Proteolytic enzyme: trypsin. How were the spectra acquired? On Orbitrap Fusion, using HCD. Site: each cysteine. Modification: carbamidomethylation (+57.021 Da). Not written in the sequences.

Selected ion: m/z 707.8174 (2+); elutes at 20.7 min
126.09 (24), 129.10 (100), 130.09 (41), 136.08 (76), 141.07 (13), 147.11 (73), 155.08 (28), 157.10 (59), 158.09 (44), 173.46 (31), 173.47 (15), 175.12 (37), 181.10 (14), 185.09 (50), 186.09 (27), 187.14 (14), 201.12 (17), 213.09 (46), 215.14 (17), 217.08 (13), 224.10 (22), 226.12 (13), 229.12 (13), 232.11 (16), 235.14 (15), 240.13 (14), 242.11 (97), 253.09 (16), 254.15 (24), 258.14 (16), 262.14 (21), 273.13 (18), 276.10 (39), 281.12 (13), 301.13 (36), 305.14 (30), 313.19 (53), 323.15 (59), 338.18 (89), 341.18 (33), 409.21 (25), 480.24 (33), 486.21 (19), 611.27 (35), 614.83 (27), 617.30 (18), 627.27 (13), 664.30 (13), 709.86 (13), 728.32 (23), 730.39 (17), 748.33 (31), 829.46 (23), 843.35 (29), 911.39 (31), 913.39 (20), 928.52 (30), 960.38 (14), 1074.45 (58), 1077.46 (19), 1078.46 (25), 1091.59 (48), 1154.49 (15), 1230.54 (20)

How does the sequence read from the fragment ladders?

The precursor has m/z 707.8174 and charge 2+, which gives a neutral mass of 1413.620 Da.

y series, read from the C-terminus, beginning at water plus a proton (19.018):
y1 147.11: +128.09 = K
y2 262.14: +115.03 = D
y3 409.21: +147.07 = F
y5 611.27: +202.06 = tentatively A + M, or D + S, order unknown
y6 748.33: +137.06 = H
y7 911.39: +163.06 = Y
y8 1074.45: +163.06 = Y
y? 1230.54: +156.09 = tentatively R, or G + V, order unknown
From the final y ion to the whole peptide (MH+): 184.09 = tentatively P + S, order unknown

b series from the N-terminal end, starting value H+ (1.007):
b2 185.09: +184.08 = tentatively P + S, order unknown
b3 242.11: +57.02 = G
b4 341.18: +99.07 = V

So far the sequence reads {184.08}GVYYH{202.06}FDK, with masses in place of the unread parts.

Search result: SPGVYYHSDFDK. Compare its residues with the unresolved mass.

- SP: calculated 184.085, observed 184.08
- SD: calculated 202.059, observed 202.06
The peptide's calculated mass is 1413.620 Da.

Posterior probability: 99%
Marked peaks: y1 at 147.11 | y2 at 262.14 | y3 at 409.21 | y5 at 611.27 | y6 at 748.33 | y7 at 911.39 | y8 at 1074.45 | y10 at 1230.54 | y11^2 at 664.30 | b2 at 185.09 | b3 at 242.11 | b4 at 341.18 | y1-H2O at 129.10 | y1-NH3 at 130.09 | b3-H2O at 224.10 | a2 at 157.10 | a4 at 313.19 | int PGV at 254.15 | Y immonium at 136.08